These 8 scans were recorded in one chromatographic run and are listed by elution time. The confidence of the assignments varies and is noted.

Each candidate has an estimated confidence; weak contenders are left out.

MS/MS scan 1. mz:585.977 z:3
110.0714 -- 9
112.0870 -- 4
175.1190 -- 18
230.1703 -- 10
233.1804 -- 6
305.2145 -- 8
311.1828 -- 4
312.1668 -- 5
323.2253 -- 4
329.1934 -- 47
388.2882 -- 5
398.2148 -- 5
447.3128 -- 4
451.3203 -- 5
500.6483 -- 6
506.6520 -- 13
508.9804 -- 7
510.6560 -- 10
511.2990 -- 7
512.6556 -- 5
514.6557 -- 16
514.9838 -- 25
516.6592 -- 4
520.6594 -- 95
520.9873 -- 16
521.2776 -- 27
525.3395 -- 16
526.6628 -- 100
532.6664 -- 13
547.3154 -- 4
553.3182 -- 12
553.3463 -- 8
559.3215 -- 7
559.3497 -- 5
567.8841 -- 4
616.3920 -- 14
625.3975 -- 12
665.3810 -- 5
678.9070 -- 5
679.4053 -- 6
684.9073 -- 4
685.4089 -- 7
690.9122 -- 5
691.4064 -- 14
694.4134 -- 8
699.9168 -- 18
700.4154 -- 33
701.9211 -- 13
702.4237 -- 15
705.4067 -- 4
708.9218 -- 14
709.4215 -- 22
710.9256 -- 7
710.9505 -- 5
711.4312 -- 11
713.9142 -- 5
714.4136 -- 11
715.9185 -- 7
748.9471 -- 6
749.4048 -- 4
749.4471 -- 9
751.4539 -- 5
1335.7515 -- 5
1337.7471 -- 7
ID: (tmtpro)-K(tmtpro)RSS(ph)LS(ph)PGR, probability 70%; (tmtpro)-K(tmtpro)RS(ph)SLS(ph)PGR, probability 30%
Same sequence; the site is what is uncertain.
Source protein: Probable ATP-dependent RNA helicase DDX23 (DDX23, Q9BUQ8)
Position in protein: 104-112
Organism: Homo sapiens
Peaks accounted for (top candidate): y1 175.1190; y3 329.1934; b2^2+ 447.3128; y3-H2O 311.1828; y3-NH3 312.1668; y4-H3PO4 398.2148; y5-H3PO4 511.2990; b4-H3PO4^2+ 525.3395; b6-H3PO4^2+ 665.3810; b7-H3PO4^2+ 713.9142; precursor-H3PO4^3+ 553.3182; imm R-NH3 112.0870; cleaved tag 305.2145

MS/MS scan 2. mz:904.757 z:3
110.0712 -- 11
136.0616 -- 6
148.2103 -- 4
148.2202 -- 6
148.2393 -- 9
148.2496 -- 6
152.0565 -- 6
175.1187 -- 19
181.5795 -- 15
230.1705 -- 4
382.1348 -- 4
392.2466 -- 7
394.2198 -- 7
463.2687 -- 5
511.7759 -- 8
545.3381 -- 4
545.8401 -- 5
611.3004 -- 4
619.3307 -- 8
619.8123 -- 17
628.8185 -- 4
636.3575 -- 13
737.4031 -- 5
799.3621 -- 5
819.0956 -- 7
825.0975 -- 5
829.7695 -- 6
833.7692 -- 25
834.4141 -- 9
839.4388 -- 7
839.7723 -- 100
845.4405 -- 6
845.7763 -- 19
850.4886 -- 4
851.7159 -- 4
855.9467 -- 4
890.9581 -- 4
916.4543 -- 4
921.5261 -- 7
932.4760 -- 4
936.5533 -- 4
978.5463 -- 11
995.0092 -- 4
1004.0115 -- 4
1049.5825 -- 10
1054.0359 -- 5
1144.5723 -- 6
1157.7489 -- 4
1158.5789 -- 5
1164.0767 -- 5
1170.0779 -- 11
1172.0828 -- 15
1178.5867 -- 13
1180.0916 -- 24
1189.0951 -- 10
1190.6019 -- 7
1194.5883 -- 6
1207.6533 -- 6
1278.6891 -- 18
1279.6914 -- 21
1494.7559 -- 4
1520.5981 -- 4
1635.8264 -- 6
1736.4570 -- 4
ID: (tmtpro)-SHS(ph)RQAS(ph)TDAGTAGALTPQHVR, probability 65%; (tmtpro)-SHSRQAS(ph)T(ph)DAGTAGALTPQHVR, probability 10%; (tmtpro)-SHS(ph)RQAST(ph)DAGTAGALTPQHVR, probability 10%; (tmtpro)-S(ph)HSRQAS(ph)TDAGTAGALTPQHVR, probability 5%
Same sequence; the site is what is uncertain.
Source protein: Transcriptional coactivator YAP1 (YAP1, P46937)
Position in protein: 103-124
Organism: Homo sapiens
Peaks accounted for (top candidate): y1 175.1187; y5 636.3575; y6 737.4031; y7 850.4886; y8 921.5261; y9 978.5463; y10 1049.5825; y12 1207.6533; y13 1278.6891; y15 1494.7559; b1 392.2466; y3-NH3 394.2198; y5-NH3 619.3307; imm H 110.0712; y13 M+1 1279.6914

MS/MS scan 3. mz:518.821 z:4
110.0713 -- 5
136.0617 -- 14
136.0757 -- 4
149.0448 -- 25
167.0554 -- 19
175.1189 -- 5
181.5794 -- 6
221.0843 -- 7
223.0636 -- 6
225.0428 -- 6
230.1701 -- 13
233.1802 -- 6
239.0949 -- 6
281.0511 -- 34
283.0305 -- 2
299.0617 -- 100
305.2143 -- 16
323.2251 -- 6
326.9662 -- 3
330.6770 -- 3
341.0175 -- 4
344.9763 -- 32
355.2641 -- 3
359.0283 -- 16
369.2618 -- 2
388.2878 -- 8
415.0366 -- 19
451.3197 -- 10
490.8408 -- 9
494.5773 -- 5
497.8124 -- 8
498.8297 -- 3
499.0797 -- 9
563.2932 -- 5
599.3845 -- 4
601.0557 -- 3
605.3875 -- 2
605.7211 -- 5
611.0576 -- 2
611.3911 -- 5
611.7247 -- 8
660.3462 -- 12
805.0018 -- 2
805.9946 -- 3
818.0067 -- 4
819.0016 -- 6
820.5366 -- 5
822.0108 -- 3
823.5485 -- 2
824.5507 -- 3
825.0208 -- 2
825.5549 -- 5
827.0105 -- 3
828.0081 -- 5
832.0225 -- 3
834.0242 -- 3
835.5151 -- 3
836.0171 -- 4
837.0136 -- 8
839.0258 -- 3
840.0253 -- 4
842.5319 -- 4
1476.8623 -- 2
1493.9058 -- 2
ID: (tmtpro)-K(tmtpro)STS(ph)PK(tmtpro)K(tmtpro), probability 70%; (tmtpro)-K(tmtpro)ST(ph)SPK(tmtpro)K(tmtpro), probability 15%
Same sequence; the site is what is uncertain.
Source protein: Stromal membrane-associated protein 1 (SMAP1, Q8IYB5)
Position in protein: 204-210
Organism: Homo sapiens
Peaks accounted for (top candidate): y1 451.3197; y3^2+ 490.8408; b1^2+ 369.2618; b2 824.5507; b4-H3PO4^2+ 497.8124; cleaved tag 305.2143

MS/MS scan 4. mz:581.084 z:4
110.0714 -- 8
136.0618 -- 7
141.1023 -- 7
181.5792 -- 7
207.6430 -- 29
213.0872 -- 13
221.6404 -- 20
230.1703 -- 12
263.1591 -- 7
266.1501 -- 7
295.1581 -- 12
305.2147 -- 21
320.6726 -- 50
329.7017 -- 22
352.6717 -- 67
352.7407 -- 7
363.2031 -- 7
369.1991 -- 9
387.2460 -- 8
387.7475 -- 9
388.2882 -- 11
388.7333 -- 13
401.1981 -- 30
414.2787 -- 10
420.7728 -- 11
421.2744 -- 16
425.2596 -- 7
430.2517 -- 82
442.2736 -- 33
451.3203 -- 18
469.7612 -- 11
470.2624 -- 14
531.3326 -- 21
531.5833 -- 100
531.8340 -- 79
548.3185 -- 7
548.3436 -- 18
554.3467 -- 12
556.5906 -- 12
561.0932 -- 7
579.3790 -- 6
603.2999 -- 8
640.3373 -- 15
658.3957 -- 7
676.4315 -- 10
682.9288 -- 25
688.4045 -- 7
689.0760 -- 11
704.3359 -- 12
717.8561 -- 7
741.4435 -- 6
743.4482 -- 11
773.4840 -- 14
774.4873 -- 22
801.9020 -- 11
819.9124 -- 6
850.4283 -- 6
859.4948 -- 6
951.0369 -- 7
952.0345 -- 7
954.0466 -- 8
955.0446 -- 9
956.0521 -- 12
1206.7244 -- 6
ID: (tmtpro)-SIRDT(ph)PAK(tmtpro)NAQK(tmtpro), probability 90%
Modifications: a TMTpro tag on the N-terminus, phosphorylation on T5, a TMTpro tag on K8 and a TMTpro tag on K12
Explained intensity: 17%
Source protein: Nucleophosmin (NPM1, P06748)
Position in protein: 195-206
Organism: Homo sapiens
Peaks accounted for: y1 451.3203; y2 579.3790; y7^2+ 682.9288; b4^2+ 388.7333; b5-H3PO4 859.4948; b5-H3PO4^2+ 430.2517; precursor-H3PO4^4+ 556.5906; cleaved tag 305.2147

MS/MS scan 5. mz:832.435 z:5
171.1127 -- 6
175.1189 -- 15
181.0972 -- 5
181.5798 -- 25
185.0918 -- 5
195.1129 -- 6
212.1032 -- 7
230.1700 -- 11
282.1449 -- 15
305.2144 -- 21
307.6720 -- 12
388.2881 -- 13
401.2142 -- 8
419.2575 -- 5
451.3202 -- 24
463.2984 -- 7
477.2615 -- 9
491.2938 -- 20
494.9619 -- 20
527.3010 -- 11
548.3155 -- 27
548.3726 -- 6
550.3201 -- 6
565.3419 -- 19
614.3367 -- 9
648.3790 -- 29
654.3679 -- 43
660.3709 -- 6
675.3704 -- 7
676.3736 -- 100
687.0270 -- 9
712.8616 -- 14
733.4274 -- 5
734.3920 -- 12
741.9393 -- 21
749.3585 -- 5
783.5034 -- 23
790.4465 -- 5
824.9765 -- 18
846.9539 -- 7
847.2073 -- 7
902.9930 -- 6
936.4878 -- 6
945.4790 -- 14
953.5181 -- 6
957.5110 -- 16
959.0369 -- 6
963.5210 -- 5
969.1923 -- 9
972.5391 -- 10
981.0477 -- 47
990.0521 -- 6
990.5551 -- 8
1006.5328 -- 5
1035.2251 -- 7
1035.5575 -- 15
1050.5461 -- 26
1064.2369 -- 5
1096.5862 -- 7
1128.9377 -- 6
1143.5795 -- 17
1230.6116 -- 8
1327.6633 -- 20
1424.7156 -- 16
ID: (tmtpro)-WGQPPSPTPVPRPPDADPNTPS(ph)PK(tmtpro)PLEGRPER, probability 85%; something unlisted, probability 15%
Modifications: a TMTpro tag on the N-terminus, phosphorylation on S22 and a TMTpro tag on K24
Explained intensity: 51%
Source protein: Chromodomain-helicase-DNA-binding protein 4 (CHD4, Q14839)
Position in protein: 510-541
Organism: Homo sapiens
Peaks accounted for: y1 175.1189; y3 401.2142; y5 614.3367; y5^2+ 307.6720; y8 953.5181; y8^2+ 477.2615; y10^2+ 741.9393; y10^3+ 494.9619; y15^3+ 687.0270; b1 491.2938; b2 548.3155; b3 676.3736; b6 957.5110; b17^2+ 1050.5461; y10-NH3^2+ 733.4274; y12-H3PO4^2+ 824.9765; y15-H3PO4^2+ 981.0477; a1 463.2984; a3 648.3790; int(PS) 185.0918; int(PP) 195.1129; int(PN) 212.1032; int(PPS) 282.1449; cleaved tag 305.2144

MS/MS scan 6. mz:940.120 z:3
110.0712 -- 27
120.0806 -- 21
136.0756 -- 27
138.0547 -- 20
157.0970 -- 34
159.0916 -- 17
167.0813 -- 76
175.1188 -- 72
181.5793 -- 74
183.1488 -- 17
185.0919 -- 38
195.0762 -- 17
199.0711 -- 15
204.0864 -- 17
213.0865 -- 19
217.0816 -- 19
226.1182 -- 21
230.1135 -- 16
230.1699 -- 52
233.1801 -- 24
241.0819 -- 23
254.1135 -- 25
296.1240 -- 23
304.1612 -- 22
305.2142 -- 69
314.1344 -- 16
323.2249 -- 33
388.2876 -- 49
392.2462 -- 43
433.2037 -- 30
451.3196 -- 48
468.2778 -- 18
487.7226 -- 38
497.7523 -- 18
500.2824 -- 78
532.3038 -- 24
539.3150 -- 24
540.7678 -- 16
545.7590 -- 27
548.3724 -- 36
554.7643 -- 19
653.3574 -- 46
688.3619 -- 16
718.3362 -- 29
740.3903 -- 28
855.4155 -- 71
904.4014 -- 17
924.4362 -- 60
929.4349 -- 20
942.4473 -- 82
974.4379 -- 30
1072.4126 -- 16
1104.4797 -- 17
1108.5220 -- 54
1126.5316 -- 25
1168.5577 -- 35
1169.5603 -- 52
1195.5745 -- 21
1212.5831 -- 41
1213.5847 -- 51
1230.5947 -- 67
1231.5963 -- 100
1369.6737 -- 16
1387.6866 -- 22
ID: (tmtpro)-SFNSDSPS(ph)IIGVPSETQTSPVER, probability 55%; (tmtpro)-SFNSDSPSIIGVPSET(ph)QTSPVER, probability 20%; (tmtpro)-SFNSDS(ph)PSIIGVPSETQTSPVER, probability 10%; (tmtpro)-SFNSDSPSIIGVPS(ph)ETQTSPVER, probability 10%
Same sequence; the site is what is uncertain.
Source protein: Uncharacterized protein KIAA1958 (KIAA1958, Q8N8K9)
Position in protein: 79-101
Organism: Homo sapiens
Peaks accounted for (top candidate): y1 175.1188; y2 304.1612; y4 500.2824; y6 688.3619; y11 1230.5947; b1 392.2462; b2 539.3150; b3 653.3574; b4 740.3903; b5 855.4155; b6 942.4473; y11-H2O 1212.5831; b6-H2O 924.4362; b8-H3PO4 1108.5220; int(PSE-H2O) 296.1240; int(PSE) 314.1344; imm F 120.0806; cleaved tag 305.2142; y11-H2O M+1 1213.5847; y11 M+1 1231.5963

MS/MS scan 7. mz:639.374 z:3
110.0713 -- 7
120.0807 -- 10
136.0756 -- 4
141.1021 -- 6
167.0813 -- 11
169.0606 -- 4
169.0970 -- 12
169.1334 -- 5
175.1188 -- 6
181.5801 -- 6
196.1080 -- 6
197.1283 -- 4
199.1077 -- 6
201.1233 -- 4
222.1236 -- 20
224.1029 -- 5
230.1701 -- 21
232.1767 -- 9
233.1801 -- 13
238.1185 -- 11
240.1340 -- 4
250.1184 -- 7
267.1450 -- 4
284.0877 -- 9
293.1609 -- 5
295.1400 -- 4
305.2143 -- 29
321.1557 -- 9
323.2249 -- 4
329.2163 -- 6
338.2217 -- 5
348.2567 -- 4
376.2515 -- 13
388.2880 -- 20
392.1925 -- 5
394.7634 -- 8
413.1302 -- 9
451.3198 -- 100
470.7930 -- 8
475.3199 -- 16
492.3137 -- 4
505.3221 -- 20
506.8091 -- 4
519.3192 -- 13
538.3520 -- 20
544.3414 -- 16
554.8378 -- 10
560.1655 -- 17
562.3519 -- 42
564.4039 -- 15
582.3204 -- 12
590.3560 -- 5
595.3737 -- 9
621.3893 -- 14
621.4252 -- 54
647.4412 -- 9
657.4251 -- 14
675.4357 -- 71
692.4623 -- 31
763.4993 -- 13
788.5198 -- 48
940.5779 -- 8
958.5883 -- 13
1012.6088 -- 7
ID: (tmtpro)-AVSLLTS(ph)PAAGIK(tmtpro), probability 85%; (tmtpro)-AVSLLT(ph)SPAAGIK(tmtpro), probability 10%
Same sequence; the site is what is uncertain.
Modifications: a TMTpro tag on the N-terminus, phosphorylation on S7 and a TMTpro tag on K13
Explained intensity: 57%
Source protein: Nuclear protein MDM1 (MDM1, Q8TC05)
Position in protein: 578-590
Organism: Homo sapiens
Peaks accounted for (top candidate): y1 451.3198; y2 564.4039; y3 621.4252; y4 692.4623; y5 763.4993; b1 376.2515; b2 475.3199; b3 562.3519; b4 675.4357; b5 788.5198; y4-NH3^2+ 338.2217; b3-H2O 544.3414; b4-H2O 657.4251; b7-H3PO4 958.5883; a1 348.2567; a4 647.4412; int(PA-CO) 141.1021; int(PA) 169.0970; int(SL) 201.1233; int(PAA) 240.1340; cleaved tag 305.2143

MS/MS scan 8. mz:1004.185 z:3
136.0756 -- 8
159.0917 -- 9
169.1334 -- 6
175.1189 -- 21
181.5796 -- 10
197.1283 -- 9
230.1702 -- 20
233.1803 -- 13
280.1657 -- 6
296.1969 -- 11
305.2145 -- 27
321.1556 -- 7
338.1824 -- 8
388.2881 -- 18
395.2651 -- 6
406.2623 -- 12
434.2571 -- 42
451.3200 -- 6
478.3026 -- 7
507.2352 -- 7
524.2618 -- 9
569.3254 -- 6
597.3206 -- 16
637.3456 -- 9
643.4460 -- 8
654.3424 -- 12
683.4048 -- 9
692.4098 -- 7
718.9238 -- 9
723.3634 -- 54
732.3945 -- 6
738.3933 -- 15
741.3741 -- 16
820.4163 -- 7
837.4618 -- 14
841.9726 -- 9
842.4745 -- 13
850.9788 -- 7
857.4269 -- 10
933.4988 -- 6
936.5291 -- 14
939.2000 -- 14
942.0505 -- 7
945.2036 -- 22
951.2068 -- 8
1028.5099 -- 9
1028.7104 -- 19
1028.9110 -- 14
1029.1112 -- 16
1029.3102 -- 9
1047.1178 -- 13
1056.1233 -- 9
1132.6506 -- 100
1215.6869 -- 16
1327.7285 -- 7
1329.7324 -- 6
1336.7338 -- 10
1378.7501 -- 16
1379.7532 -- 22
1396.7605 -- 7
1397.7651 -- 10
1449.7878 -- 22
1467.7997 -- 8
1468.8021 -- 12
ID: (tmtpro)-EYGS(ph)PLK(tmtpro)AYT(ph)PVVVTLWYR, probability 99%
Modifications: a TMTpro tag on the N-terminus, phosphorylation on S4, a TMTpro tag on K7 and phosphorylation on T10
Explained intensity: 61%
Source protein: Cyclin-dependent kinase 11B (CDK11B, P21127)
Position in protein: 586-604
Organism: Homo sapiens
Peaks accounted for: y1 175.1189; y2 338.1824; y3 524.2618; y4 637.3456; y5 738.3933; y6 837.4618; y7 936.5291; y9 1132.6506; b1 434.2571; b2 597.3206; b3 654.3424; b7^2+ 732.3945; y2-NH3 321.1556; y3-NH3 507.2352; y10-H3PO4 1215.6869; y11-H3PO4 1378.7501; y12-H3PO4 1449.7878; b4-H3PO4 723.3634; b5-H3PO4 820.4163; b6-H3PO4 933.4988; b7-H3PO4^2+ 683.4048; b8-H3PO4^2+ 718.9238; a1 406.2623; a2 569.3254; int(PV-CO) 169.1334; int(PV) 197.1283; int(PVV) 296.1969; int(PVVV) 395.2651; int(PLK(tmtpro)) 643.4460; imm Y 136.0756; imm W 159.0917; cleaved tag 305.2145; y11-H3PO4 M+1 1379.7532

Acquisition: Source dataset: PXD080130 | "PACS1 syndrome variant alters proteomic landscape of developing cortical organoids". Sample: Homo sapiens. Organoids were sonicated and digested with trypsin on S-Traps, then labelled in five TMTpro 16-plexes with a pooled reference channel. Peptides were split for high-pH reverse-phase fractionation (8 fractions) and Fe-NTA phosphopeptide enrichment (5 fractions), then analysed on an Orbitrap Fusion Lumos. Conditions of this sample: material: cortical organoids. Enzyme: trypsin. These are HCD spectra acquired on Orbitrap Fusion Lumos.